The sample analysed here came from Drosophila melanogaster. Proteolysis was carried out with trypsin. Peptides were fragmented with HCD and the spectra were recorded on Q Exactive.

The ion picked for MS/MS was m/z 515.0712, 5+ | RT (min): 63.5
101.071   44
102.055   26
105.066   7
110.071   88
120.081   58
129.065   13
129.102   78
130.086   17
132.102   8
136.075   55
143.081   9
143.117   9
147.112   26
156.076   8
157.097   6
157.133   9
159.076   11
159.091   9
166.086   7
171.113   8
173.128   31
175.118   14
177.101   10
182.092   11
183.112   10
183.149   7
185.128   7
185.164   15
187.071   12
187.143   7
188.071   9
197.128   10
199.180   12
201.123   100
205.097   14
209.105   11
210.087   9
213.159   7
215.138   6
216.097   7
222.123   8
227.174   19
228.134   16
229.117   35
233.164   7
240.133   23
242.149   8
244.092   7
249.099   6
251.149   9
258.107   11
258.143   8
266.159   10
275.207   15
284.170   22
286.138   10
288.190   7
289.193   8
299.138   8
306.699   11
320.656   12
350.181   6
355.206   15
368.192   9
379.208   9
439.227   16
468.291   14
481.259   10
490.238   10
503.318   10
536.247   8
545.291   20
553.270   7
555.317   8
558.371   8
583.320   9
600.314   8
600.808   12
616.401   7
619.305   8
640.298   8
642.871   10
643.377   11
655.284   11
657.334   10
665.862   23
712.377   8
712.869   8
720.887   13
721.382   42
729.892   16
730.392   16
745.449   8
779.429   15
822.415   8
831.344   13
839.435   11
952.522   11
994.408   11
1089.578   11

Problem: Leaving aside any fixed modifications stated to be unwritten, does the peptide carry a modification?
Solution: None.

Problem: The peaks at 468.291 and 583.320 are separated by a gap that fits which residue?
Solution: The peaks are 115.029 apart, matching aspartate (D) with residue mass 115.027.

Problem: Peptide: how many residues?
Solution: It has 22 residues.

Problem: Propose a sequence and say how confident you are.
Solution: EKQANSQDLVQLQHLQQDLAHK - confident

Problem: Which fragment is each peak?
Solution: y1+ at 147.112, y2+ at 284.170, y3+ at 355.206, y4+ at 468.291, y5+ at 583.320, y7+ at 839.435, y8+ at 952.522, y9+ at 1089.578, y9++ at 545.291, y11++ at 665.862, y12++ at 729.892, y13++ at 779.429, b2+ at 258.143, y1-H2O+ at 129.102, y1-NH3+ at 130.086, y2-H2O+ at 266.159, y7-NH3+ at 822.415, y10-H2O++ at 600.314, y10-NH3++ at 600.808, y12-H2O++ at 720.887, y12-NH3++ at 721.382, b2-H2O+ at 240.133, b3-H2O+ at 368.192, b4-H2O+ at 439.227, b5-H2O+ at 553.270, b6-H2O+ at 640.298, b6-H2O++ at 320.656, a1+ at 102.055, int(LQH) at 379.208, imm Q at 101.071, imm H at 110.071, y12++ isotope at 730.392

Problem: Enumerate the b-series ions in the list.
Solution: b2.

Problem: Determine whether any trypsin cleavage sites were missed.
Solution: Yes; the enzyme missed 1, after K2.

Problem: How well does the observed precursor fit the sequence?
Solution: By calculation the m/z is 515.0713, which means an error of -0.2 ppm.